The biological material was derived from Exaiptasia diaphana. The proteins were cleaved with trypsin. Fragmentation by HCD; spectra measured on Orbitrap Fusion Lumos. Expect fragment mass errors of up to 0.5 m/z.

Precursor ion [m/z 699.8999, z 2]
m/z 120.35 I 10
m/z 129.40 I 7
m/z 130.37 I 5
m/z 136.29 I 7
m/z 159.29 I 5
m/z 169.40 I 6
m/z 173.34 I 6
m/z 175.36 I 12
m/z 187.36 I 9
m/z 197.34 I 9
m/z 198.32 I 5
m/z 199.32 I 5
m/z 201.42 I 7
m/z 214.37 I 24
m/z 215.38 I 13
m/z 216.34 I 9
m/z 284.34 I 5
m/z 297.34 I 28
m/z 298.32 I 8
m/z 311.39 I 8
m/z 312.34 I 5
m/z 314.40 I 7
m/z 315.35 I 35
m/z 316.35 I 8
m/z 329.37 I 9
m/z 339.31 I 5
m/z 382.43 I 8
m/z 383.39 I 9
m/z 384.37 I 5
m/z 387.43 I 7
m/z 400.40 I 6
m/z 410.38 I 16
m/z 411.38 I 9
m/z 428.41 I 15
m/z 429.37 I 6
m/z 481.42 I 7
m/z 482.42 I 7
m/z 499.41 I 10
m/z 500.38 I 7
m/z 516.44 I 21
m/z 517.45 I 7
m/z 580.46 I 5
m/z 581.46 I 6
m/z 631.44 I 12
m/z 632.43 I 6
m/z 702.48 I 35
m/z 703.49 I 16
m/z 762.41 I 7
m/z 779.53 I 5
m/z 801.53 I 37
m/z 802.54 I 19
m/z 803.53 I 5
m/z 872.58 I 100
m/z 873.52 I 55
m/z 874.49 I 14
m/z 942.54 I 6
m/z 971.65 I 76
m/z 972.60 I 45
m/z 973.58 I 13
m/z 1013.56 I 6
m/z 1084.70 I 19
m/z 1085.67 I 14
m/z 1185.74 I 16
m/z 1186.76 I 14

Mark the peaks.
175.36 y1 +R
387.43 y3 +LV
516.44 y4 +E
631.44 y5 +D
702.48 y6 +A
801.53 y7 +V
872.58 y8 +A
971.65 y9 +V
1084.70 y10 +L
1185.74 y11 +T
214.37 b2 +VN
315.35 b3 +T
428.41 b4 +L
297.34 b3-H2O
410.38 b4-H2O
580.46 b6-H2O
581.46 b6-NH3
400.40 a4
499.41 a5 or y4-NH3
517.45 y4 isotope
632.43 y5 isotope
703.49 y6 isotope
802.54 y7 isotope
873.52 y8 isotope
972.60 y9 isotope
1085.67 y10 isotope
1186.76 y11 isotope

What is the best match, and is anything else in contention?
- VNTLVAVADELVR 0.99

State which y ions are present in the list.
y1, y3, y4, y5, y6, y7, y8, y9, y10 and y11.